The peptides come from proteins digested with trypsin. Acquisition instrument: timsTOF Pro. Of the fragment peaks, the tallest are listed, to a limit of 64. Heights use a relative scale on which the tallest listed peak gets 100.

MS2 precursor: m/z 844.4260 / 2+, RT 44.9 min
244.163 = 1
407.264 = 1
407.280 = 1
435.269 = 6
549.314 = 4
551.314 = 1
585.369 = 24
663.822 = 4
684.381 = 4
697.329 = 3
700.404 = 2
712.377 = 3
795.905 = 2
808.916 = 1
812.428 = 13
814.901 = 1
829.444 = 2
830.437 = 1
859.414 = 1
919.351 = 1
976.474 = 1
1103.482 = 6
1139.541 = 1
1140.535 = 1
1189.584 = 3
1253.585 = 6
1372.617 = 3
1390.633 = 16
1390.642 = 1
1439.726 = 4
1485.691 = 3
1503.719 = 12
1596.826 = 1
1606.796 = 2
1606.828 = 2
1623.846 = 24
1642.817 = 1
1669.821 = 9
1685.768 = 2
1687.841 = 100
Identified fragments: y5 585.369, y6 +D 700.404, y7 +E 829.444, y8 +M(+15.99) 976.474, y9 +Y 1139.541, y10 +N 1253.585, y11 +H 1390.642, y12 +L 1503.719, y13^2 +I 808.916, b4 435.269, b5 +N 549.314, b6 +Y 712.377, b7 +M(+15.99) 859.414, b9 +ED 1103.482, y7-NH3 812.428, y10-CH4SO 1189.584, y11-H2O 1372.617, y12-CH4SO 1439.726, a6 684.381, precursor 1687.841
Proposed sequence: AILHNYM(+15.99)EDPITVR - 99%
Formula: C74H118N20O23S
Theoretical neutral mass: 1686.8399 Da
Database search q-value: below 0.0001
Measured neutral mass: 1686.837 Da